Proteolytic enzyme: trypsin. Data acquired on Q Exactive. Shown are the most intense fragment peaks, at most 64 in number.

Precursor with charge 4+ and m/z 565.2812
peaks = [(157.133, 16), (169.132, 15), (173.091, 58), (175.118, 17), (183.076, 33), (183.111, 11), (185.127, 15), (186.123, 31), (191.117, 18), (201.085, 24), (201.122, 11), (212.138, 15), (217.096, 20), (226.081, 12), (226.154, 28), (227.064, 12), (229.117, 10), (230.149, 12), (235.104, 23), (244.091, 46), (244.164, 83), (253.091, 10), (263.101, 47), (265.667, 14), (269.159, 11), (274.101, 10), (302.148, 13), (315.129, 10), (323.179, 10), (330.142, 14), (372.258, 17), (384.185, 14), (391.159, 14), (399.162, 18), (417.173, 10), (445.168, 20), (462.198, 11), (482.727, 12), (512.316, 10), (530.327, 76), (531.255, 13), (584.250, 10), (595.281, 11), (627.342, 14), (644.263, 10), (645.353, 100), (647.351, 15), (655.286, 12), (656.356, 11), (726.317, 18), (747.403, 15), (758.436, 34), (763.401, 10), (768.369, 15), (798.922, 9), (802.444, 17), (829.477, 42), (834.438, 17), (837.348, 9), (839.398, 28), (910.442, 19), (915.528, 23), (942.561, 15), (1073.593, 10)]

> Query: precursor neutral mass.
With 1.00728 as the proton mass, (m/z − 1.00728) × 4 = 2257.096 Da.

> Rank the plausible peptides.
1. EAFDQAAVDHTMIALDGTKPK 99%

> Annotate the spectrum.
157.13 internal IA-CO, 173.09 a2, 183.08 b2-H2O, 185.13 internal IA, 201.09 b2, 201.12 internal LD-CO, 212.14 internal TK-H2O, 226.15 y2-H2O, 229.12 internal LD, 230.15 internal TK, 235.10 internal FD-CO, 244.09 internal DQ, 244.16 y2, 253.09 internal DH, 263.10 internal FD, 265.67 y5^2, 274.10 internal DGT, 315.13 internal DQA, 323.18 y6^2, 330.14 b3-H2O, 372.26 y3, 391.16 internal FDQ, 445.17 b4-H2O, 462.20 internal AFDQ, 512.32 y5-H2O, 530.33 y5, 584.25 b11-H2O^2, 627.34 y6-H2O, 644.26 b6-H2O, 645.35 y6, 647.35 y12-H2O^2, 656.36 y12^2, 758.44 y7, 763.40 y14^2, 798.92 y15^2, 829.48 y8, 834.44 y16^2, 942.56 y9, 1073.59 y10

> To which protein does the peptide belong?
Enolase (eno, A0A0K2GFS9), residues 83 to 103.

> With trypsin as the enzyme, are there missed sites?
No missed sites.

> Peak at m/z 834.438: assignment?
Assignment for m/z 834.438: y16^2, i.e. the last 16 residues (AAVDHTMIALDGTKPK), charge 2+.